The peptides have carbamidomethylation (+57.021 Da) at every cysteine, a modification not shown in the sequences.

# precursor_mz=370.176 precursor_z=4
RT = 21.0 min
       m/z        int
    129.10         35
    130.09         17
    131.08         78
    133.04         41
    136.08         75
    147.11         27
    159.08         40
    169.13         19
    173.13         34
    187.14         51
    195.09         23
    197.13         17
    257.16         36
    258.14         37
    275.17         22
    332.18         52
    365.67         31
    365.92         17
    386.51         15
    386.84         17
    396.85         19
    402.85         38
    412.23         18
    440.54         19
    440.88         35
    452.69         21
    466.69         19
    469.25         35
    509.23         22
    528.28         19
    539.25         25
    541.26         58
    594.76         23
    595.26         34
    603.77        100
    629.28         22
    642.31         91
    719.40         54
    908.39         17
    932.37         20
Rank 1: GTLEREYCGHQK
How sure: firm, 99%
Also possible: none in contention
PTMs: only the fixed ones
Molecular formula: C61H96N20O21S
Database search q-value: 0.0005
Interpreted peaks:
| m/z | ion |
|---|---|
| 129.10 | y1-H2O |
| 130.09 | y1-NH3 |
| 131.08 | a2 |
| 133.04 | immonium C(cam) |
| 136.08 | immonium Y |
| 147.11 | y1 |
| 159.08 | b2 |
| 195.09 | int. GH |
| 257.16 | y2-H2O |
| 258.14 | y2-NH3 |
| 275.17 | y2 |
| 365.67 | p-H2O++++ |
| 365.92 | p-NH3++++ |
| 402.85 | y9+++ |
| 412.23 | y3 |
| 440.54 | y10+++ |
| 469.25 | y4 |
| 528.28 | int. LERE |
| 539.25 | y8++ |
| 594.76 | y9-H2O++ |
| 595.26 | y9-NH3++ |
| 603.77 | y9++ |
| 629.28 | y5 |

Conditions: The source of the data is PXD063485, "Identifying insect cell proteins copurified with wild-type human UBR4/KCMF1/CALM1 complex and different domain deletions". This sample is of Trichoplusia ni origin. Conditions of this sample: strain: High Five cells; material: purified recombinant human UBR4/KCMF1/CALM1 complex with copurified insect proteins; extract: HisTrap affinity and size-exclusion purification. Enzyme used for proteolysis: trypsin. The instrument in this experiment was Orbitrap Exploris 480; ions were fragmented by HCD.